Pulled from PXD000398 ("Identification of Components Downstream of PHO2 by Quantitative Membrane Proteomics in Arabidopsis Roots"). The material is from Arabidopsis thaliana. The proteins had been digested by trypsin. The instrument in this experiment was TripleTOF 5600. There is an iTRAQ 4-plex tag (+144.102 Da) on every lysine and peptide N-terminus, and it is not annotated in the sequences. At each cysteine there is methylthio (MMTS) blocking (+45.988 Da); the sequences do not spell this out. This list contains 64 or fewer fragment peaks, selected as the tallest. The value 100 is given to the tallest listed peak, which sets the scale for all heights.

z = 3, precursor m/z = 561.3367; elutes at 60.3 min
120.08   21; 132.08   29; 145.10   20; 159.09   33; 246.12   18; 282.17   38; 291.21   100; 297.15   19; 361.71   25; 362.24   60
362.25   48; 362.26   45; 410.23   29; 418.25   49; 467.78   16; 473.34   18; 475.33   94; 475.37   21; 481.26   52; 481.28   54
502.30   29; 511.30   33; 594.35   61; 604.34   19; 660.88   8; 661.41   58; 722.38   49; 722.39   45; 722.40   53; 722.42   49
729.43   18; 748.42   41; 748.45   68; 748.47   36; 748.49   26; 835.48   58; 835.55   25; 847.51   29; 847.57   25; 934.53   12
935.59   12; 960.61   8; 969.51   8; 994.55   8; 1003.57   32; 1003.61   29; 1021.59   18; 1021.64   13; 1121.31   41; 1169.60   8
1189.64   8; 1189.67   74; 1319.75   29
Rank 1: HQAIQIVSWLAK - 0.99
Modifications: only the fixed ones
Molecular formula: C73[13C]6H128N20[15N]2O18
Monoisotopic mass: 1680.9919 Da
Mass error: -2.2 ppm
Intensity explained: 57%
Backbone bonds with an ion: 11 of 11
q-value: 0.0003
Stretches of unproven order: none
Annotation: 159.09 Imm-W; 282.17 b1; 291.21 y1; 361.71 b5^2; 362.25 y2; 410.23 b2; 418.25 b6^2; 467.78 b7^2; 475.33 y3; 481.26 b3; 502.30 b8-H2O^2; 511.30 b8^2; 594.35 b4; 604.34 b9^2; 660.88 b10^2; 661.41 y4; 722.40 b5; 748.45 y5; 835.48 b6; 847.51 y6; 960.61 y7; 1003.57 b8-H2O; 1021.59 b8; 1189.67 b9-H2O